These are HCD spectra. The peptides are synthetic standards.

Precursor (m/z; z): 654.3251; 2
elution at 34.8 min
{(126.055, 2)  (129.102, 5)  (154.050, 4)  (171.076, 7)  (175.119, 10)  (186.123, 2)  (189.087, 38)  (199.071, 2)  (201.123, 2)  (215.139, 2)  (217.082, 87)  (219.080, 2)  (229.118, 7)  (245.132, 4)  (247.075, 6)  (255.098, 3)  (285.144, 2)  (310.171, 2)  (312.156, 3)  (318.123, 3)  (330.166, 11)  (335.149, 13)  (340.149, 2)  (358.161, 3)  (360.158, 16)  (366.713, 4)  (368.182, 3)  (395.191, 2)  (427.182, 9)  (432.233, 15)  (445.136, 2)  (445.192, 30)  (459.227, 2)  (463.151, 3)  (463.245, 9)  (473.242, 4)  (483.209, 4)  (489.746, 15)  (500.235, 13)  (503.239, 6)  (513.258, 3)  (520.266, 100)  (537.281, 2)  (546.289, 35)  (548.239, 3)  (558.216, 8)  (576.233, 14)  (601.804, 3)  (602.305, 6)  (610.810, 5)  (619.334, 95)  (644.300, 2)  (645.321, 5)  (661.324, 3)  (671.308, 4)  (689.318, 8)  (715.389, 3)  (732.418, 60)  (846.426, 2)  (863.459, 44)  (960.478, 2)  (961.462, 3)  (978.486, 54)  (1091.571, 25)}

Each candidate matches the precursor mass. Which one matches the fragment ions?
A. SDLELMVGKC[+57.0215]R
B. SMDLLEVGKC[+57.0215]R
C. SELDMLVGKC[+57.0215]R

The answer is C.

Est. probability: 99%
What each peak is:
| m/z | ion |
|---|---|
| 175.119 | y_1 |
| 186.123 | int GK |
| 189.087 | a_2 |
| 199.071 | b_2-H2O |
| 201.123 | int LD-CO |
| 217.082 | b_2 |
| 219.080 | int DM-CO |
| 229.118 | int LD |
| 245.132 | int ML |
| 247.075 | int DM |
| 310.171 | y_5(2+) |
| 312.156 | b_3-H2O |
| 318.123 | y_2-NH3 |
| 330.166 | b_3 |
| 335.149 | y_2 |
| 340.149 | int ELD-H2O |
| 358.161 | int ELD |
| 360.158 | int LDM |
| 366.713 | y_6(2+) |
| 427.182 | b_4-H2O |
| 432.233 | y_7(2+) |
| 445.192 | b_4 |
| 459.227 | int DMLV |
| 463.245 | y_3 |
| 473.242 | int LDML |
| 489.746 | y_8(2+) |
| 503.239 | y_4-NH3 |
| 520.266 | y_4 |
| 537.281 | y_9-H2O(2+) |
| 546.289 | y_9(2+) |
| 548.239 | a_5 |
| 576.233 | b_5 |
| 601.804 | y_10-H2O(2+) |
| 602.305 | y_5-NH3 |
| 610.810 | y_10(2+) |
| 619.334 | y_5 |
| 645.321 | parent-H2O(2+) |
| 661.324 | a_6 |
| 671.308 | b_6-H2O |
| 689.318 | b_6 |
| 715.389 | y_6-NH3 |
| 732.418 | y_6 |
| 846.426 | y_7-NH3 |
| 863.459 | y_7 |
| 960.478 | y_8-H2O |
| 961.462 | y_8-NH3 |
| 978.486 | y_8 |
| 1091.571 | y_9 |